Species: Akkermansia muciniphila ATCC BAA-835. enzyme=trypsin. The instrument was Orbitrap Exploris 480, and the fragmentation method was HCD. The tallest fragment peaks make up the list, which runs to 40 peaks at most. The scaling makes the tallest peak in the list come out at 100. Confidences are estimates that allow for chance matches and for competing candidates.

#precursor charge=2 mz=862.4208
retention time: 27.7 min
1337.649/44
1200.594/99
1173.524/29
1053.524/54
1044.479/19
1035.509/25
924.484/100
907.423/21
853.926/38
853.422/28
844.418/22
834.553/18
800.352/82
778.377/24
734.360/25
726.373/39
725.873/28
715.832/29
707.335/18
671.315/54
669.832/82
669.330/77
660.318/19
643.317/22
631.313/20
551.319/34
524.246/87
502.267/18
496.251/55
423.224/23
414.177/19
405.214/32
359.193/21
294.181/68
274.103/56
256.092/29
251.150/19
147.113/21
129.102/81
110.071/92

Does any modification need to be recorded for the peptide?
No modification to report.

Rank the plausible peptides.
ASDIHFEPFEKEFK
Confidence in the match: 99%
Not ruled out: -

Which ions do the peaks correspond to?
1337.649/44 y10
1200.594/99 y9
1173.524/29 b10
1053.524/54 y8
1044.479/19 b9
1035.509/25 y8-18
924.484/100 y7
907.423/21 ?
853.926/38 prec-18^2 iso1
853.422/28 prec-18^2
844.418/22 ?
834.553/18 ?
800.352/82 b7
778.377/24 int. PFEKEF
734.360/25 ?
726.373/39 y11^2 iso1
725.873/28 y11^2
715.832/29 b12^2
707.335/18 ?
671.315/54 b6
669.832/82 y10^2 iso1
669.330/77 y10^2
660.318/19 y10-18^2
643.317/22 a6
631.313/20 int. PFEKE
551.319/34 y4
524.246/87 b5
502.267/18 int. PFEK
496.251/55 a5
423.224/23 y3
414.177/19 int. HFE
405.214/32 y3-18
359.193/21 ?
294.181/68 y2
274.103/56 b3
256.092/29 b3-18
251.150/19 int. IH
147.113/21 y1
129.102/81 y1-18
110.071/92 immonium H

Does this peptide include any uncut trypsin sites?
1 found, after K11.